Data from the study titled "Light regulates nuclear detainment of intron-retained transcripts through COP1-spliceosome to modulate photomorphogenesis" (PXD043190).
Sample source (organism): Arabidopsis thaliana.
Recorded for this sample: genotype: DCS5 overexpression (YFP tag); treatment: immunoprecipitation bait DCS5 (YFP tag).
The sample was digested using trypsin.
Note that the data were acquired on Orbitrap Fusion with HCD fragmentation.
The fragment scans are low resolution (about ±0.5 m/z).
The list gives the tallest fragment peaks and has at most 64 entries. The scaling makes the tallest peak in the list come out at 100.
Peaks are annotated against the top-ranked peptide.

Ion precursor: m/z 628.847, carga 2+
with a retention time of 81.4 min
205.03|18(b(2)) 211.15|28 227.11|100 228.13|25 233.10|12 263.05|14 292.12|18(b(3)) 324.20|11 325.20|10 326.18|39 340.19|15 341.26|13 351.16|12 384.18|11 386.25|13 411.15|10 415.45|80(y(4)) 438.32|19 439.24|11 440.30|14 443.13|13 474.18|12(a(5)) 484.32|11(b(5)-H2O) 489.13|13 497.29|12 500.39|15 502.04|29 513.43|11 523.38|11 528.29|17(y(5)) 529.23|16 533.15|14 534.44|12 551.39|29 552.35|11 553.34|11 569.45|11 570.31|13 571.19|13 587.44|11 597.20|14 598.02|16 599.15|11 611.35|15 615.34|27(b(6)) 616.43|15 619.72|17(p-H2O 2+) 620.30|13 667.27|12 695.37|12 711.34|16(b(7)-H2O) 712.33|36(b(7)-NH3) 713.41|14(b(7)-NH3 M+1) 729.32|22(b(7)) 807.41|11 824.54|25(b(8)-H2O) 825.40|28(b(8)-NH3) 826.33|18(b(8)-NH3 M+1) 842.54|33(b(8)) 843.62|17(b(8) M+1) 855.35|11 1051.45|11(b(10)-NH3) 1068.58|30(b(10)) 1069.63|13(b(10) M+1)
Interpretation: FGSPLLNLPEVA
Certainty: secure, 99%
Calculated monoisotopic mass: 1255.6812 Da | Explained intensity: 39% | Backbone bonds with an ion: 6 of 11 | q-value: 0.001 | Measured neutral mass: 1255.679 Da | Termini: one end was not made by the enzyme | Residues the ladder does not order: F1-G2, P4-L6, P9-E10, V11-A12